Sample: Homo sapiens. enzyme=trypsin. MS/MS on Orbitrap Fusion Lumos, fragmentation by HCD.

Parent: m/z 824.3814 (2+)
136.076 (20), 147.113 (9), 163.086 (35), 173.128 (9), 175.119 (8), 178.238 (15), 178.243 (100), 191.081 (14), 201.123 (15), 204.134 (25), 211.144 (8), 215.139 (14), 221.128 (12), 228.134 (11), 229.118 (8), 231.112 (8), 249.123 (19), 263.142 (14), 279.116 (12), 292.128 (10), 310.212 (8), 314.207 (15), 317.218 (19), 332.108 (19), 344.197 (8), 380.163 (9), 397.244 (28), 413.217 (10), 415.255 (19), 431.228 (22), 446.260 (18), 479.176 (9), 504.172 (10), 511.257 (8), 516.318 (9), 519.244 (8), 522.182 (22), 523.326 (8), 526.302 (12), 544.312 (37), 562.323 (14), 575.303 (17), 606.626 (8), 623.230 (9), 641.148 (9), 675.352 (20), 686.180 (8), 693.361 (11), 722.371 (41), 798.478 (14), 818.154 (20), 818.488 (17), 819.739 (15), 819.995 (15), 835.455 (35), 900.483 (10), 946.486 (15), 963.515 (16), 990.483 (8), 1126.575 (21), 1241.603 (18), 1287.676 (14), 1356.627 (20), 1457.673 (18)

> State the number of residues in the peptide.
Length: 13 residues.

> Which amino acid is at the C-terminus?
K, lysine.

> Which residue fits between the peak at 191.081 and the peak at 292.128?
Peak-to-peak difference 101.047; matches threonine (T), residue mass 101.048.

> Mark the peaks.
y1 = 147.11, y2 = 204.13, y3 = 317.22, y4 = 446.26, y5 = 575.30, y6 = 722.37, y7 = 835.46, y8 = 963.52, y9 = 1126.58, y10 = 1241.60, y11 = 1356.63, y12 = 1457.67, b1 = 191.08, b2 = 292.13, b4 = 522.18, y8-NH3 = 946.49, b4-H2O = 504.17, a1 = 163.09, int(TDD) = 332.11, int(LFEE) = 519.24, imm. Y = 136.08

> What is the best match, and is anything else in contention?
[+43.0058]-FTDDYQLFEELGK (85%)

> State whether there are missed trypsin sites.
The peptide contains none.

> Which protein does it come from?
Calcium/calmodulin-dependent protein kinase type II subunit gamma (CAMK2G, Q13555), residues 10 to 22.

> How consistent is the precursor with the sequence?
Theoretical m/z = 824.3805, thus error = +1.1 ppm.

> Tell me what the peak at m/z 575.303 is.
Ion: y5. m/z: 575.303. Corresponds to the last 5 residues (EELGK), charge 1+.